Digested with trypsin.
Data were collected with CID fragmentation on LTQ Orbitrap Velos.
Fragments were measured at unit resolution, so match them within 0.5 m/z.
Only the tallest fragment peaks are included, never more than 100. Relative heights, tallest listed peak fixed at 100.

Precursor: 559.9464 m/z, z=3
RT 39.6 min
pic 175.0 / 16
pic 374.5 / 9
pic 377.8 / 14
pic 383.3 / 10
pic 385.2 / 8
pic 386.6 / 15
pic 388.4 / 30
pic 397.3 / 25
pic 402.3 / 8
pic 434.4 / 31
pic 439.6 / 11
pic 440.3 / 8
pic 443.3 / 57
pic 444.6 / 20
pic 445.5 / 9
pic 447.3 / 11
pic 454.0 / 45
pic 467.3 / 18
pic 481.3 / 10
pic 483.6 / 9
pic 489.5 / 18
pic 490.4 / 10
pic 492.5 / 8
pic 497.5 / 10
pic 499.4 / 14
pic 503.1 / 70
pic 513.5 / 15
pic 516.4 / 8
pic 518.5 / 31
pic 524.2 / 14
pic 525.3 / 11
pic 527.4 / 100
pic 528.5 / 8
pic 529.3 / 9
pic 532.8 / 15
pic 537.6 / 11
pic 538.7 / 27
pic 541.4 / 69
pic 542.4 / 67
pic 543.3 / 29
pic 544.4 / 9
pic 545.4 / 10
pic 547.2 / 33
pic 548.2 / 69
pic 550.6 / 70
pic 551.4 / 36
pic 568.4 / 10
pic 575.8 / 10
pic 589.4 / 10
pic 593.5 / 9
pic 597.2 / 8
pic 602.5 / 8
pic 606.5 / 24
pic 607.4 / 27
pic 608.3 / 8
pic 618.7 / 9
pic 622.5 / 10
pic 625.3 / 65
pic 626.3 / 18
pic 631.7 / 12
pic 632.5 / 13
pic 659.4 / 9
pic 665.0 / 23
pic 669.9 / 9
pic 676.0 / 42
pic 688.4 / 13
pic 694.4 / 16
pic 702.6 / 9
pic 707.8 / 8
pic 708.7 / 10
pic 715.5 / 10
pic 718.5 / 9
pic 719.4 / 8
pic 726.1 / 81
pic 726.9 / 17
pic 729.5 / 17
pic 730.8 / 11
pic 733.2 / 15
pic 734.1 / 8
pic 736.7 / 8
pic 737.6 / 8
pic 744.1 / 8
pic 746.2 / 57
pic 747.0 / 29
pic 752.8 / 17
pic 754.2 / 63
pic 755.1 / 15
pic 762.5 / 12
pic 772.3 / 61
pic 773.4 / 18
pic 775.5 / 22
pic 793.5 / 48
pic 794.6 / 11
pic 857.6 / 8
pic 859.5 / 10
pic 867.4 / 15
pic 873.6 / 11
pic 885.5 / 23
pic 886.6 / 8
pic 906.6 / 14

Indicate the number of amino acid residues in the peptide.
Residue count: 15.

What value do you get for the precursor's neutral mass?
1676.817 Da, where the mass equals 3 times (m/z − 1.00728).

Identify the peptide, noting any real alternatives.
GHVLGETVLM[Oxidation]GTYER
Reliability: 0.99

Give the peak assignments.
527.4 (b10²⁺) | 625.3 (y5) | 772.3 (y6) | 443.3 (y7²⁺) | 793.5 (b8) | 454.0 (b9²⁺) | 397.3 (b8²⁺) | 606.5 (b12²⁺) | 885.5 (y7) | 773.4 (y6 13C) | 626.3 (y5 13C) | 467.3 (y3) | 175.0 (y1) | 694.4 (b7) | 906.6 (b9) | 794.6 (b8 13C) | 568.4 (y4) | 593.5 (b6) | 886.6 (y7 13C)

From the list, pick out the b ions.
b6, b7, b8, b9, b10 and b12.

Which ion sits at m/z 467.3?
The ion y3 accounts for m/z 467.3: the last 3 residues (YER), charge 1+.